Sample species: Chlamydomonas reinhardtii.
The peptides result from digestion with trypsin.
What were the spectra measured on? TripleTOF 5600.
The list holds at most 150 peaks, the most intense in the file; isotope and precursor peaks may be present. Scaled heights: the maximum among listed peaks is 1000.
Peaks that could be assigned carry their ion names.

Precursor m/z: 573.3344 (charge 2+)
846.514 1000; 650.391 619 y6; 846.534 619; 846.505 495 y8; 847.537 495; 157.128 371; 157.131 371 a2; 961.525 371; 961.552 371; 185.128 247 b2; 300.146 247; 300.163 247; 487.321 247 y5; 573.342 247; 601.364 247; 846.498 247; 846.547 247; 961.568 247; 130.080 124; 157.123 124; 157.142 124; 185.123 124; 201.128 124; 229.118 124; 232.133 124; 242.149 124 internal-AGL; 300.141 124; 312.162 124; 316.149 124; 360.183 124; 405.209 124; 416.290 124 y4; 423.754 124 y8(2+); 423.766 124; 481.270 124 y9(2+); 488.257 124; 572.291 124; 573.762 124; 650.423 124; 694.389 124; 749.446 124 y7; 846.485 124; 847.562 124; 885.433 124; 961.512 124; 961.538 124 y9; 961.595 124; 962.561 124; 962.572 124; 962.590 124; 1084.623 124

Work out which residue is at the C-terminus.
K, that is, lysine.

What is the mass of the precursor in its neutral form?
It comes to 1144.654 Da, via (m/z − 1.00728) × 2.

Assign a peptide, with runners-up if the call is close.
ALDPVYAGLVK
Match confidence: firm

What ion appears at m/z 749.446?
m/z 749.446 is assigned as y7, that is, the last 7 residues (VYAGLVK), charge 1+.

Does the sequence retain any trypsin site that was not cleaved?
There are none.